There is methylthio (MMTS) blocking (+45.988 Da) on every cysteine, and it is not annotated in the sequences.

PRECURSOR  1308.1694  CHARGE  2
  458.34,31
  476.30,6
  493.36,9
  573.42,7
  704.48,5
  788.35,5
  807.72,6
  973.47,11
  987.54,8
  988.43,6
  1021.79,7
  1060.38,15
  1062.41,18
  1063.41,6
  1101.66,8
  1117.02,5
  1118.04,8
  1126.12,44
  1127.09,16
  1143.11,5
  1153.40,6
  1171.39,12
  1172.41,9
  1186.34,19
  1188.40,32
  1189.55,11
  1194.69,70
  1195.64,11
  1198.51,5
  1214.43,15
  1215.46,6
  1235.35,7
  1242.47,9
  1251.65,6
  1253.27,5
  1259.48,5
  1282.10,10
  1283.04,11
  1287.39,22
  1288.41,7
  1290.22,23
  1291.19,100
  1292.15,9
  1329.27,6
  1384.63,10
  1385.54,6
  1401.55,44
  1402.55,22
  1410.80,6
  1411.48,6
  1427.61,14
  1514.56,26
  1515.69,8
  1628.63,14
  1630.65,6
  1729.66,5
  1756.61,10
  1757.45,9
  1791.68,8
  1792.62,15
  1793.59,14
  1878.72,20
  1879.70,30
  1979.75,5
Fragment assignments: 458.34: y4; 973.47: y9; 1021.79: b18(2+); 1060.38: y10; 1062.41: y19(2+); 1117.02: y20-H2O(2+); 1126.12: y20(2+); 1171.39: y11-NH3 or b21(2+); 1188.40: y11; 1189.55: y11 isotope; 1194.69: y21(2+); 1214.43: b10; 1215.46: b10 isotope; 1242.47: y22-H2O(2+); 1251.65: y22(2+); 1287.39: y12; 1288.41: y12 isotope; 1401.55: y13; 1402.55: y13 isotope; 1427.61: b12; 1514.56: y14; 1515.69: y14 isotope; 1628.63: y15; 1756.61: b15; 1757.45: b15 isotope; 1791.68: y16; 1878.72: y17
Candidates, best first:
#1 LNHKPFSYNINVQSNQASDAIVR (99%)
Molecular formula: C114H179N35O36
Precursor error: -0.4 ppm
Bond coverage: 16 of 22
Precursor neutral mass: 2614.324 Da
Order not shown by the fragments: P5-F6, Q16-S18, A20-R23

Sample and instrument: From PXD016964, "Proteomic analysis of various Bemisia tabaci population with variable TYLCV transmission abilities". The sample material stems from Bemisia tabaci. Recorded for this sample: material: whole adult insects; medium: cotton seedlings. The peptides come from proteins digested with trypsin. The instrument was LTQ Orbitrap Velos. The fragment scans are low resolution (about ±0.5 m/z).